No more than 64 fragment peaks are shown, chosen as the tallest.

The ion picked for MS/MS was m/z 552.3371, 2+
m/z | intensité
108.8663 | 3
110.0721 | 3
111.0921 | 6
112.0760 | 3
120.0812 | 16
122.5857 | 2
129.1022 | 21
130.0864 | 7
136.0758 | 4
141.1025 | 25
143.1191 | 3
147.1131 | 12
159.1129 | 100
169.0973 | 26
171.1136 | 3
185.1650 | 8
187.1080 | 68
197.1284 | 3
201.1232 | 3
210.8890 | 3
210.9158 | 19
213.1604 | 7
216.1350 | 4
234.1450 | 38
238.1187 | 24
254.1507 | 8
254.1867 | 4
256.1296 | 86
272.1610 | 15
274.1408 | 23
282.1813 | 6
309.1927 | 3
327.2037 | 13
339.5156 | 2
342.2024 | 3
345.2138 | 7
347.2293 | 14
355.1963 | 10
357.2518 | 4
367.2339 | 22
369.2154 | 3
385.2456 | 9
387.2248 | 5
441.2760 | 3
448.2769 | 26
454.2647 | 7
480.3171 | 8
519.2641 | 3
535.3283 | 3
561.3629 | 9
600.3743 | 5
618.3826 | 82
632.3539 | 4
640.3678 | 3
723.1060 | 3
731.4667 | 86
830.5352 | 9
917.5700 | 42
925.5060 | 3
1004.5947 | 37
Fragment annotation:
147.1131 y1
234.1450 y2
347.2293 y3
448.2769 y4
561.3629 y5
618.3826 y6
731.4667 y7
830.5352 y8
917.5700 y9
1004.5947 y10
187.1080 b2
274.1408 b3
129.1022 y1-18
130.0864 y1-17
216.1350 y2-18
600.3743 y6-18
169.0973 b2-18
256.1296 b3-18
355.1963 b4-18
159.1129 a2
143.1191 LG-28 internal
171.1136 LG internal
185.1650 VL-28 internal
201.1232 IS internal
213.1604 VL internal
254.1507 GLT-18 internal
272.1610 GLT internal
385.2456 LGLT internal
387.2248 SSVL internal
Candidates:
1) VSSVLGLTISK (very strong, 99%)
Modifications: none
Molecular formula: C49H90N12O16
Monoisotopic mass: 1102.6598 Da
Error: -0.1 ppm
Explained intensity: 78%
From protein: Phenylalanine--tRNA ligase beta subunit (pheT, P17922)
Residues: 421-431
Organism: Bacillus subtilis
Observed mass: 1102.660 Da
Stretches of unproven order: none

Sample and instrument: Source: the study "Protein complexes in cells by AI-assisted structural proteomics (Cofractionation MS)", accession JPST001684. Biological source: Bacillus subtilis subsp. subtilis str. 168. The sample: strain: 168. The peptides come from proteins digested with trypsin. MS used: Q Exactive.